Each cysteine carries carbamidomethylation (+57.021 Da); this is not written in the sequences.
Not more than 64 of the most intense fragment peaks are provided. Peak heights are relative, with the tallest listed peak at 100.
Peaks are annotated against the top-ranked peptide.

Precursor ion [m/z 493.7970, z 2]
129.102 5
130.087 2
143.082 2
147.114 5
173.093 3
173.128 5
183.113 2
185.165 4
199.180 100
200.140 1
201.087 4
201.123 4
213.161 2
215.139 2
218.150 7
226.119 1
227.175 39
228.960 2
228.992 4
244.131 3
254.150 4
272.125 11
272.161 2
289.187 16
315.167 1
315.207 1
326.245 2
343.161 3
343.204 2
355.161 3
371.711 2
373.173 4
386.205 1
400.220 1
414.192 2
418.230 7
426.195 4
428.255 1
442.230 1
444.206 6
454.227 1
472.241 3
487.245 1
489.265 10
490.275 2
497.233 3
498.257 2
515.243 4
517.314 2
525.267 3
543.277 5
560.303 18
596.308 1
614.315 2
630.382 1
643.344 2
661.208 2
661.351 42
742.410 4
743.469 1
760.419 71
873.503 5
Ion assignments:
a2 199.180
y8 760.419
y7 661.351
b2 227.175
y6 560.303
y3 289.187
internal AAE 272.125
y5 489.265
y2 218.150
y4 418.230
y1 147.114
y1-18 129.102
y9 873.503
y6-17 543.277
internal IV-28 185.165
internal TAAE 373.173
y2-17 201.123
y8-18 742.410
internal AE 201.087
internal AAEA 343.161
y5-17 472.241
internal TAA 244.131
internal TA 173.093
internal AA 143.082
b3 326.245
y3-17 272.161
y1-17 130.087
y7-18 643.344
y8-18^2+ 371.711
internal IV 213.161
internal TAA-18 226.119
y4-18 400.220
y2-18 200.140
Peptide call: LIVTAAEAAK (0.99)
Modified residues: none
Molecular formula: C44H79N11O14
Calculated monoisotopic mass: 985.5808 Da
Mass error: -1.4 ppm
Share of listed intensity explained: 85%
Backbone bonds with an ion: 9 of 9
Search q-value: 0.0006

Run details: Experimental condition: organism: Metallosphaera javensis; material: whole cells; treatment: none (host monoculture). Protease: trypsin. Instrument: Orbitrap Exploris 480 (fragmentation by HCD).